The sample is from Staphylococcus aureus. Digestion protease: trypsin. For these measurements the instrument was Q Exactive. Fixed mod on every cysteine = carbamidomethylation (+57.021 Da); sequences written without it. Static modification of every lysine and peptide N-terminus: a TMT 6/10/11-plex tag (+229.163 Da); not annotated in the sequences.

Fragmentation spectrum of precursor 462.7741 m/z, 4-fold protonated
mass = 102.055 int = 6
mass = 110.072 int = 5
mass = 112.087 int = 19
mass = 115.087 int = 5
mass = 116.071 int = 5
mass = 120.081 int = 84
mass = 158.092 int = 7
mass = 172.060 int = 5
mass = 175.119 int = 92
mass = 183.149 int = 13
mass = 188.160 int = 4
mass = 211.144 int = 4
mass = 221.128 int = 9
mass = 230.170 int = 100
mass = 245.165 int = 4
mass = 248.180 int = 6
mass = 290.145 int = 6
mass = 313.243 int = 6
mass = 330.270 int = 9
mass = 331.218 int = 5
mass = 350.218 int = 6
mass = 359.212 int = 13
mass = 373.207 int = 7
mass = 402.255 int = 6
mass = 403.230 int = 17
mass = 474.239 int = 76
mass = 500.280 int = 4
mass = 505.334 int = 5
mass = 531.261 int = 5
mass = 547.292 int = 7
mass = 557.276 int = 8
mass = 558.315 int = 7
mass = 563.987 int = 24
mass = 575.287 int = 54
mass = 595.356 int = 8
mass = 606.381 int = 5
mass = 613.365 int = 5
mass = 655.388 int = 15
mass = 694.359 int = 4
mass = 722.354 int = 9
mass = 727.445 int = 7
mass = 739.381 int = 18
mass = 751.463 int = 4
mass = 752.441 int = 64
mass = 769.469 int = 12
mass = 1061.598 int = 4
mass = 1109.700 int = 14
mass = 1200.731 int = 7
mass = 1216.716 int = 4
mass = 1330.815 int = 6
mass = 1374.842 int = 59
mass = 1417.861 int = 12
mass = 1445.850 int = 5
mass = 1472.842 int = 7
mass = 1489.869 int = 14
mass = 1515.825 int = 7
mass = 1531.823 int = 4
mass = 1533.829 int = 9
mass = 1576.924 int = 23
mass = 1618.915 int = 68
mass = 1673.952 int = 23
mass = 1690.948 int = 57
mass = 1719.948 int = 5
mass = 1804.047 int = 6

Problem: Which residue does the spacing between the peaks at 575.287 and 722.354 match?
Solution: The distance between the peaks is 147.067, which fits the residue mass of phenylalanine (F), 147.068.

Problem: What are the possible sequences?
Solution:
#1 EDTFKPIRLDR	high, 99%

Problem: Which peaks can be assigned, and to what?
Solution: y1 (175.12) | y2 (290.15) | y3 (403.23) | y6 (769.47) | y9 (1374.84) | y10 (1489.87) | b1 (359.21) | b2 (474.24) | b3 (575.29) | b4 (722.35) | b8 (1445.85) | b10 (1673.95) | y1-NH3 (158.09) | y5-NH3 (655.39) | y6-H2O (751.46) | y6-NH3 (752.44) | y7-NH3 (1109.70) | y10-NH3 (1472.84) | b3-H2O (557.28) | b5-H2O (1061.60) | a1 (331.22) | a3 (547.29) | a4 (694.36) | a8 (1417.86) | PI-CO internal (183.15) | PI internal (211.14) | FK internal (505.33) | PIRLD internal (595.36) | TFK internal (606.38) | immonium E (102.06) | immonium R-NH3 (112.09) | immonium F (120.08) | tag ion (230.17)

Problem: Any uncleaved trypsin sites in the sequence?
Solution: Yes; the enzyme missed 1, after R8.